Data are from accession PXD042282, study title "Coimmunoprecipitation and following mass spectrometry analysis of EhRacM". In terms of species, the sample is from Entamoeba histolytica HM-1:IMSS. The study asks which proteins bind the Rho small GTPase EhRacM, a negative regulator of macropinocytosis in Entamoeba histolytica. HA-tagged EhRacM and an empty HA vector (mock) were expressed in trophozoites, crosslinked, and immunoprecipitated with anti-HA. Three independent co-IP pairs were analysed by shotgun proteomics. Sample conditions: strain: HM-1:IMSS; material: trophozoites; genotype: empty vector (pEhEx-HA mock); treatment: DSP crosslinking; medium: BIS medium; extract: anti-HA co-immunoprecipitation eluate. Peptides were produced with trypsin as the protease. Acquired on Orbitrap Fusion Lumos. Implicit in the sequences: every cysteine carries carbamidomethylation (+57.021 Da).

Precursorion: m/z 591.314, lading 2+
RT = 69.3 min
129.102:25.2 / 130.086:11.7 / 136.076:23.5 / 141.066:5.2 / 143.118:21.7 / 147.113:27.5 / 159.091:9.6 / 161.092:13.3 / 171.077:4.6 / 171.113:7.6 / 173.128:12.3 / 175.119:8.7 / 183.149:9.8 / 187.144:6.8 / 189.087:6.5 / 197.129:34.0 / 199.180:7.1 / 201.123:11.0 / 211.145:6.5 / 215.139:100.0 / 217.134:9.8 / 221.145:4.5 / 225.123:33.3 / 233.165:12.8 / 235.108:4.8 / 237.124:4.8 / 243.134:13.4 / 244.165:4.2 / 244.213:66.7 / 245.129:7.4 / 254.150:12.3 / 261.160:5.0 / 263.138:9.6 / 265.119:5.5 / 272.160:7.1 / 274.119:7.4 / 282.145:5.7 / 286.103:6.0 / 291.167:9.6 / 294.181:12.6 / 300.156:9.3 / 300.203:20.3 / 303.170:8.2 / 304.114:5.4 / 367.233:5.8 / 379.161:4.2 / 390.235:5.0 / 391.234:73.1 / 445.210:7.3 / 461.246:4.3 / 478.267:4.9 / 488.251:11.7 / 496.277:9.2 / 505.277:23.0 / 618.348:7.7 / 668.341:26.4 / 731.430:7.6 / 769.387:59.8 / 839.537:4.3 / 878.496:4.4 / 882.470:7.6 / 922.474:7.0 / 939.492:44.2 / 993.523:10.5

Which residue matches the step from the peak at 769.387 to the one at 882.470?
The distance between the peaks is 113.083, which fits the residue mass of leucine or isoleucine (L/I), 113.084.

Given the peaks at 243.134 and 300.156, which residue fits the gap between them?
The gap comes to 57.022. The residue that fits is glycine (G), residue mass 57.021.

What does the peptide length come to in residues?
It contains 10 residues.

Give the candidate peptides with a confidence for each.
ELGLTYNPFK
Chance of being right: 99%

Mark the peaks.
129.10 → y1-H2O
130.09 → y1-NH3
136.08 → immonium Y
143.12 → int LG-CO
147.11 → y1
171.11 → int LG
215.14 → a2
217.13 → int PF-CO
225.12 → b2-H2O
237.12 → int TY-CO
243.13 → b2
245.13 → int PF
265.12 → int TY
272.16 → a3
282.15 → b3-H2O
294.18 → y2
300.16 → b3
379.16 → int TYN
391.23 → y3
461.25 → y8-H2O 2+
488.25 → y4-NH3
496.28 → b5-H2O
505.28 → y4
668.34 → y5
769.39 → y6
882.47 → y7
922.47 → y8-NH3
939.49 → y8
Probably mixed in: TSDFLDLVGSK, 2+, precursor 591.31. Ions: b2 189.09, y3 291.17, b3 304.11, y4 390.24, y6 618.35, y7 731.43, y8 878.50, y9 993.52